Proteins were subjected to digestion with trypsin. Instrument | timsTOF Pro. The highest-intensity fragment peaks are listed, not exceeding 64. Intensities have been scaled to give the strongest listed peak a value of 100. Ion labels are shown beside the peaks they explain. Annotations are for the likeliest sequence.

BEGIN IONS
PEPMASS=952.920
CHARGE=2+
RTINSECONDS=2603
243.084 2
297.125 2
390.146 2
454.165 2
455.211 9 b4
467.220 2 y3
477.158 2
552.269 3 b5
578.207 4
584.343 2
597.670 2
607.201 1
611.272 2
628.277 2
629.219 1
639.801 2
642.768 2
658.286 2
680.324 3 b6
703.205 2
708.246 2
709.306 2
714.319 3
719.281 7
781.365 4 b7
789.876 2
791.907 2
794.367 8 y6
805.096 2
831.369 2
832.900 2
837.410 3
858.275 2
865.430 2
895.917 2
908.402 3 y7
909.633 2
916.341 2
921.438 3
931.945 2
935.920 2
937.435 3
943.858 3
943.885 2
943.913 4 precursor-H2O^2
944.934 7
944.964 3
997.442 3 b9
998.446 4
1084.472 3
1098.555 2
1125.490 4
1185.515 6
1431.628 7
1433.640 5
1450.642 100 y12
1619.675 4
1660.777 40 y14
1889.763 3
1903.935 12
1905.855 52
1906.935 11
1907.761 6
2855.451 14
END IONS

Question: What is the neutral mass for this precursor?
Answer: The calculation (m/z − 1.00728) × 2 returns 1903.825 Da.

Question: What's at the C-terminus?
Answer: Arginine, R.

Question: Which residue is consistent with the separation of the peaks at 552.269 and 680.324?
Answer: The spacing of 128.055 matches glutamine (Q), whose residue mass is 128.059.

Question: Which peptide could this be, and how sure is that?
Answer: DEPLPQTSENPETEYR, confident
Probably co-isolated: GC[Carbamidomethyl]VC[Carbamidomethyl]EITSC[Carbamidomethyl]TGASC[Carbamidomethyl]LTK [z=2] - b4 477.158, b6 719.281, y8 837.410, y10 1084.472, y11 1185.515